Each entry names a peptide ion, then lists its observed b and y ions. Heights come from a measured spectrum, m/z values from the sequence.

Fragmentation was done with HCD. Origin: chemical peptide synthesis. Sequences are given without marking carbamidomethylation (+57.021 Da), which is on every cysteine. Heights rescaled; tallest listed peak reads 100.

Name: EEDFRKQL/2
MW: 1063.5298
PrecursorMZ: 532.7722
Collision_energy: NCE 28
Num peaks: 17
132.102 4 y1
259.092 14 b2
260.160 11 y2
346.216 25 y5²⁺
374.119 7 b3
388.255 7 y3
403.196 7 b6²⁺
403.730 36 y6²⁺
467.225 100 b7²⁺
468.251 32 y7²⁺
544.357 14 y4
677.289 7 b5
691.425 29 y5
805.384 25 b6
806.452 54 y6
933.442 7 b7
935.495 7 y7

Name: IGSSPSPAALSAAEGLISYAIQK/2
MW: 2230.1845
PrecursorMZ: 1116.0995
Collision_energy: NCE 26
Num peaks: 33
258.145 4 b3
275.171 12 y2
345.177 4 b4
388.255 11 y3
459.293 15 y4
529.262 27 b6
622.356 4 y5
697.352 10 b8
709.388 37 y6
768.389 19 b9
822.472 12 y7
851.972 19 y17²⁺
881.473 21 b10
944.015 100 y19²⁺
968.505 5 b11
987.531 21 y20²⁺
992.578 23 y9
1031.047 12 y21²⁺
1039.542 6 b12
1059.557 5 y22²⁺
1110.579 6 b13
1121.620 17 y10
1192.657 28 y11
1239.622 10 b14
1263.694 17 y12
1350.726 52 y13
1409.727 5 b16
1463.810 32 y14
1522.811 11 b17
1534.848 16 y15
1702.937 40 y17
1789.969 4 y18
1843.944 4 b20

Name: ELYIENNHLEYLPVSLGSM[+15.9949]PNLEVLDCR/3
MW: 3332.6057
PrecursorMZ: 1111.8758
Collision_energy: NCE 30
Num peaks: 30
175.119 1 y1
243.134 8 b2
335.150 51 y2
406.197 8 b3
450.177 9 y3
558.279 12 y9²⁺
563.261 17 y4
628.301 6 b10²⁺
631.797 4 y10²⁺
662.329 17 y5
709.833 5 b11²⁺
760.366 2 y13²⁺
766.375 2 b12²⁺
791.372 13 y6
814.901 2 b13²⁺
901.942 7 y16²⁺
904.456 8 y7
1013.469 13 b8
1018.499 5 y8
1115.551 100 y9
1126.553 13 b9
1255.595 16 b10
1262.587 5 y10
1343.652 7 y23²⁺
1349.619 7 y11
1406.640 15 y12
1418.659 19 b11
1531.743 28 b12
1606.756 5 y14
1727.864 2 b14

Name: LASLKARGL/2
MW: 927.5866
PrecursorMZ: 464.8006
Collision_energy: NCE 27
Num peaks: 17
132.102 25 y1
185.128 49 b2
272.160 24 b3
272.682 3 y5²⁺
329.224 5 y6²⁺
345.224 5 y3
370.742 7 b7²⁺
372.740 100 y7²⁺
385.245 7 b4
399.253 15 b8²⁺
408.259 90 y8²⁺
416.262 32 y4
513.340 4 b5
544.357 42 y5
657.441 17 y6
744.473 55 y7
815.510 11 y8

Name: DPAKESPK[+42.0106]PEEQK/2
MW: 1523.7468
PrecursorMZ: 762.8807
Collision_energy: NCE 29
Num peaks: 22
147.113 3 y1
213.087 5 b2
275.171 5 y2
284.124 9 b3
404.214 3 y3
412.219 6 b4
541.262 9 b5
621.322 18 y10²⁺
628.294 8 b6
630.309 29 y5
656.841 9 y11²⁺
705.367 100 y12²⁺
800.415 2 y6
895.452 12 b8
897.468 21 y7
984.500 22 y8
1113.542 21 y9
1121.547 2 b10
1241.637 6 y10
1250.590 4 b11
1312.674 3 y11
1378.649 2 b12

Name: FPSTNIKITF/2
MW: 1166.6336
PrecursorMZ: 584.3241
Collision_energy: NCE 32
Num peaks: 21
166.086 58 y1
245.128 22 b2
267.134 74 y2
332.160 7 b3
380.218 4 y3
394.719 2 b7²⁺
433.208 4 b4
451.261 3 b8²⁺
501.785 21 b9²⁺
508.313 23 y4
510.790 100 y9²⁺
547.251 5 b5
621.397 6 y5
660.335 18 b6
735.440 10 y6
788.430 31 b7
836.488 9 y7
901.514 18 b8
923.520 32 y8
1002.562 7 b9
1020.572 15 y9